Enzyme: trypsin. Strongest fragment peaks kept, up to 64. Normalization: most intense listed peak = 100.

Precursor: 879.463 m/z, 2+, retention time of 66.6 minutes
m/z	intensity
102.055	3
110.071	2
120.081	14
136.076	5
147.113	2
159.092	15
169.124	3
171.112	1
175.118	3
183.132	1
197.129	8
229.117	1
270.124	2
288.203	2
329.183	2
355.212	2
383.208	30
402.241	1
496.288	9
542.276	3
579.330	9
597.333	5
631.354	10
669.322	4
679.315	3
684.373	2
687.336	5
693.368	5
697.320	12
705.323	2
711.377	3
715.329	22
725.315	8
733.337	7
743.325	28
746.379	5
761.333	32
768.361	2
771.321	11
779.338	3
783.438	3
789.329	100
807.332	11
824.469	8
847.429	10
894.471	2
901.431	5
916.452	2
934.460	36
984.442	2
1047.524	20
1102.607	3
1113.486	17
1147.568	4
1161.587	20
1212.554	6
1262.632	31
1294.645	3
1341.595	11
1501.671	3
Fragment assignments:
175.118	y1
288.203	y2
402.241	y3
631.354	y6
746.379	y7
847.429	y8
934.460	y9
1047.524	y10
1161.587	y11
1262.632	y12
197.129	b2
383.208	b3
496.288	b4
597.333	b5
711.377	b6
824.469	b7
916.452	y9-H2O
579.330	b5-H2O
693.368	b6-H2O
894.471	b8-NH3
355.212	a3
329.183	internal-LTN
159.092	imm W
Candidate: (+26)-LGWLTNLSTDTGANLR, probability 85%
PTMs: an acetaldehyde adduct on the N-terminus | Intensity explained: 41% | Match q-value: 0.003 | Order not shown by the fragments: L1-G2, T11-A13